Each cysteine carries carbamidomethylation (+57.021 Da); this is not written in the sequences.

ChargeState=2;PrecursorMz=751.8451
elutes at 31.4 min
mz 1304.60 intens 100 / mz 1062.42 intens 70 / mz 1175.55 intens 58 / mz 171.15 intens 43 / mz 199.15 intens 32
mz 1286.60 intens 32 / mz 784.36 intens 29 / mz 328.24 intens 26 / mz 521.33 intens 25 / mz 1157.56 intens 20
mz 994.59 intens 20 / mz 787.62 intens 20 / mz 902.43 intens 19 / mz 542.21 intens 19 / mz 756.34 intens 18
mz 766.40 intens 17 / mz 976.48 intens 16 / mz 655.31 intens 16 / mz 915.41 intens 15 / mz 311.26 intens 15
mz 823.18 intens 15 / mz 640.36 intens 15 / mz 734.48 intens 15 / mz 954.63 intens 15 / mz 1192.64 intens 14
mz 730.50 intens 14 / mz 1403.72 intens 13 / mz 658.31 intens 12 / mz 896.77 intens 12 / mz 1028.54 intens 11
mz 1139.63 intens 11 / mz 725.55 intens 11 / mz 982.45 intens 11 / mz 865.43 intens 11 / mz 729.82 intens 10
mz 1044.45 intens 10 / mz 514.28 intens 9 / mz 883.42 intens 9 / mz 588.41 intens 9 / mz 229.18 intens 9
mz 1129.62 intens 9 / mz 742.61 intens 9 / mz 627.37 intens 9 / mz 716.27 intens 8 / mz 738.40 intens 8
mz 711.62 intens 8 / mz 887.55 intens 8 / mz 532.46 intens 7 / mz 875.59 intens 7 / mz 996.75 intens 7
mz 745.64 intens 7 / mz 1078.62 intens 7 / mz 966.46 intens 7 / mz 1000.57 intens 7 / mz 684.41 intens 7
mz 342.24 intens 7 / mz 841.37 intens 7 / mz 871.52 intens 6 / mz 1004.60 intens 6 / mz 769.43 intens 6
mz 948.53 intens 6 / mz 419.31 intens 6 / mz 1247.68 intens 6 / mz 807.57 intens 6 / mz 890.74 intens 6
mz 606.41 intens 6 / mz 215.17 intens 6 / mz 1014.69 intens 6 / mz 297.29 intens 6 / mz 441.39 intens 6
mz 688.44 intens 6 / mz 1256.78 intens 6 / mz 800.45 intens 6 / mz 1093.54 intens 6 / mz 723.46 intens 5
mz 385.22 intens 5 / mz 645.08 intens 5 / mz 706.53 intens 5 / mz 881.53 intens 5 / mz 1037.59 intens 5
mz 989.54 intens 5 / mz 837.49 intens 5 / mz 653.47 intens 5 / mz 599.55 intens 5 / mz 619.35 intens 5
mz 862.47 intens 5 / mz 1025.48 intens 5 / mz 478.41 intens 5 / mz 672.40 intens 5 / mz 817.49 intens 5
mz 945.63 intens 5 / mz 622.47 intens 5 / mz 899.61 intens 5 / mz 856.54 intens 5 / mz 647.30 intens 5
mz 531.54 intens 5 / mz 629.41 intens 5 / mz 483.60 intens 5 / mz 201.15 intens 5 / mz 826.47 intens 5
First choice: VVELCDEHPLYE
Assignment confidence: 99%
Modifications: only the fixed ones | Formula: C66H99N15O23S | Calculated mass: 1501.6759 Da | Mass error: -0.2 ppm | Observed mass: 1501.676 Da
Assigned peaks:
1304.60 → y10
1062.42 → y8
1175.55 → y9
171.15 → a2
199.15 → b2
1286.60 → y10-H2O
328.24 → b3
521.33 → y4
1157.56 → y9-H2O
902.43 → y7
311.26 → y2
640.36 → y5-H2O
1192.64 → b10
1403.72 → y11
658.31 → y5
982.45 → b8
1044.45 → y8-H2O
588.41 → y9 2+
716.27 → b6
769.43 → y6-H2O
441.39 → b4

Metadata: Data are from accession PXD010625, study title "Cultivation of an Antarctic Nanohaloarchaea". Conditions of this sample: run type: fraction series; organism: Candidatus Nanohaloarchaeum antarcticus with Halorubrum lacusprofundi (enrichment co-culture); material: cells (whole cell protein extract); extract: SDS-PAGE gel slice, in-gel trypsin digest; fraction: gel slice 95-175 kDa. Proteins were subjected to digestion with trypsin. Analysis was carried out on Orbitrap Fusion Lumos. Fragments were measured at unit resolution, so match them within 0.5 m/z.